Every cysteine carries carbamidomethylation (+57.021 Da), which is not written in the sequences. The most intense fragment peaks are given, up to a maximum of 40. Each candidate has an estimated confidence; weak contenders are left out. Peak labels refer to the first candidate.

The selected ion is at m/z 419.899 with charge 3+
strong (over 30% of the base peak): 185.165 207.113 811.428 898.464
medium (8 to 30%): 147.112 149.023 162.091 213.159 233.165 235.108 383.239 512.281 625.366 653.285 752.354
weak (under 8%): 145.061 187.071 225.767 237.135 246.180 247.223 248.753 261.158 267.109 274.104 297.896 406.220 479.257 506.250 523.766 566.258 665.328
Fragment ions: 147.112 (y1); 246.180 (y2); 383.239 (y3); 512.281 (y4); 625.366 (y5); 811.428 (y7); 406.220 (y7++); 898.464 (y8); 213.159 (b2); 185.165 (a2); 145.061 (internal SG); 187.071 (internal GE); 207.113 (internal FS-CO); 233.165 (internal LF-CO); 235.108 (internal FS); 237.135 (internal HV); 261.158 (internal LF); 267.109 (internal EH); 274.104 (internal SGE); 479.257 (internal LEHV)
Leading candidate: VLFSGELEHVK
Confidence: 0.99
Alternatives: -
Mods: none
Calculated monoisotopic mass: 1256.6765 Da
Matched intensity: 83%
Bonds covered: 8 of 10
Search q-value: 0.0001
From protein: Pumilio domain-containing protein 12 (puf-12, Q09622)
Taxon: Caenorhabditis elegans
Precursor neutral mass: 1256.675 Da
Residues whose order the peaks leave open: V1-L2, G5-E6

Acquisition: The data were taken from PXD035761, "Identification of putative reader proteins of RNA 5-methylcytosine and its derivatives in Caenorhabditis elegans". The origin of the sample is Caenorhabditis elegans. Sample details: material: whole worm lysate, RNA bait pulldown; time: gravid adult; medium: NGM plates with E. coli HB101. Protease for the digest: trypsin. MS instrument: Q Exactive. The software merged each recognised isotope cluster into one peak at charge 1.